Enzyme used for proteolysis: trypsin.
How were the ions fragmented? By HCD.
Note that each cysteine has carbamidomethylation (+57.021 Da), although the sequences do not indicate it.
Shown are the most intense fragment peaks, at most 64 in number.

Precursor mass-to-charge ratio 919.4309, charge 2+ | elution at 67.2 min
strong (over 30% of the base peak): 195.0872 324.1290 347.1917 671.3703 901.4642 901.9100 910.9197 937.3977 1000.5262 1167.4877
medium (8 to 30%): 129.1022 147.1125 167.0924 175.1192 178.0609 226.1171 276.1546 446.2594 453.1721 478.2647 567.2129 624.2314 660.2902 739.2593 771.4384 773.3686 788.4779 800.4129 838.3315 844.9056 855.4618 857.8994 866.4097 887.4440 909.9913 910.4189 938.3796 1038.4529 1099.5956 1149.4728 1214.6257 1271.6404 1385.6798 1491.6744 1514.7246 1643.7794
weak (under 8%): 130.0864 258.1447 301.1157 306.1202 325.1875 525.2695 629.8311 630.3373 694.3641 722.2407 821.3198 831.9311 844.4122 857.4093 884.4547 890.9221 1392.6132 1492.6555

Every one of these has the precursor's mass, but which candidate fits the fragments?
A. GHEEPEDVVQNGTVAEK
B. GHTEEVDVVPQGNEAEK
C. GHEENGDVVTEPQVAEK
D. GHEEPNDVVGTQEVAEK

Select C (GHEENGDVVTEPQVAEK). b and y ions matched to peaks: 13 for A, 7 for B, 27 for C and 13 for D.

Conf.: 0.99
Identified fragments: 129.1022 -> y1-18 | 130.0864 -> y1-17 | 147.1125 -> y1 | 167.0924 -> a2 | 195.0872 -> b2 | 226.1171 -> int PQ | 258.1447 -> y2-18 | 276.1546 -> y2 | 301.1157 -> int ENG | 306.1202 -> b3-18 | 324.1290 -> b3 | 325.1875 -> int PQV | 347.1917 -> y3 | 446.2594 -> y4 | 453.1721 -> b4 | 567.2129 -> b5 | 624.2314 -> b6 | 671.3703 -> y6 | 722.2407 -> b7-17 | 739.2593 -> b7 | 800.4129 -> y7 | 838.3315 -> b8 | 890.9221 -> y16(2+) | 901.4642 -> y8 | 910.4189 -> precursor-18(2+) | 910.9197 -> precursor-17(2+) | 937.3977 -> b9 | 1000.5262 -> y9 | 1038.4529 -> b10 | 1099.5956 -> y10 | 1149.4728 -> b11-18 | 1167.4877 -> b11 | 1214.6257 -> y11 | 1271.6404 -> y12 | 1385.6798 -> y13 | 1392.6132 -> b13 | 1491.6744 -> b14 | 1514.7246 -> y14 | 1643.7794 -> y15